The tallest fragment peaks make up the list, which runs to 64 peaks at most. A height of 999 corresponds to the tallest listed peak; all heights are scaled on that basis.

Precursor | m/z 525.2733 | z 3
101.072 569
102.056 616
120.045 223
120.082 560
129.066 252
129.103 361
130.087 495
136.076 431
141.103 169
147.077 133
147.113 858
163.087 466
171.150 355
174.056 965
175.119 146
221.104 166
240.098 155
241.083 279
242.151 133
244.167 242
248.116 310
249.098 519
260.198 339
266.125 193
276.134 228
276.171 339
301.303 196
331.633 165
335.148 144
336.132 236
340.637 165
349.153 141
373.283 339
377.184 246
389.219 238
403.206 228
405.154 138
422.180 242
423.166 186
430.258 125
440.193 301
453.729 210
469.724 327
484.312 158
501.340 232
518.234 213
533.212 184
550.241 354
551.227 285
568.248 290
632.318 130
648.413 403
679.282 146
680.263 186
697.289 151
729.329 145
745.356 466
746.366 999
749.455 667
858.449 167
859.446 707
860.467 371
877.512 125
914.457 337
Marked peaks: 147.113 = y1 +K, 260.198 = y2 +L, 373.283 = y3 +L, 501.340 = y4 +Q, 648.413 = y5 +F, 749.455 = y6 +T, 877.512 = y7 +Q, 266.125 = b2 +QH, 440.193 = b4 +SS, 568.248 = b5 +Q, 697.289 = b6 +E, 349.153 = b6^2, 129.103 = y1-18, 130.087 = y1-17, 484.312 = y4-17, 430.258 = y7-18^2, 248.116 = b2-18, 249.098 = b2-17, 335.148 = b3-18, 336.132 = b3-17, 422.180 = b4-18, 423.166 = b4-17, 550.241 = b5-18, 551.227 = b5-17, 679.282 = b6-18, 680.263 = b6-17, 340.637 = b6-17^2, 101.072 = a1, 242.151 = int(QL), 276.134 = int(FQ), 377.184 = int(QTF), 389.219 = int(FQL), 102.056 = imm E, 120.082 = imm F
Best match: QHSSQEQTFQLLK (prob. 0.99)
Formula: C68H108N20O23; Bond coverage: 10 of 12; Precursor neutral mass: 1572.798 Da; Residues whose order the peaks leave open: Q1-H2

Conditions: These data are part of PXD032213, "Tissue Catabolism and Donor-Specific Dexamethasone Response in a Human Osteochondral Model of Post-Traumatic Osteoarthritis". Sample from Homo sapiens. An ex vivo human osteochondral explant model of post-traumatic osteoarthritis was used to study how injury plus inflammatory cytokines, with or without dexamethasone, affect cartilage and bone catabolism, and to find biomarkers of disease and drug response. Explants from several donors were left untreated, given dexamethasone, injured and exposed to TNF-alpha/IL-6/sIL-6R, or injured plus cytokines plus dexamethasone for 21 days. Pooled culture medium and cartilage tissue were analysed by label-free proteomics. Sample conditions: material: articular cartilage; clinical group: normal (Collins grade 0-1); treatment: no treatment; time: 21 days culture; medium: low-glucose phenol red-free DMEM. The enzyme used for digestion was trypsin. Instrument = Q Exactive HF-X; fragmentation = HCD.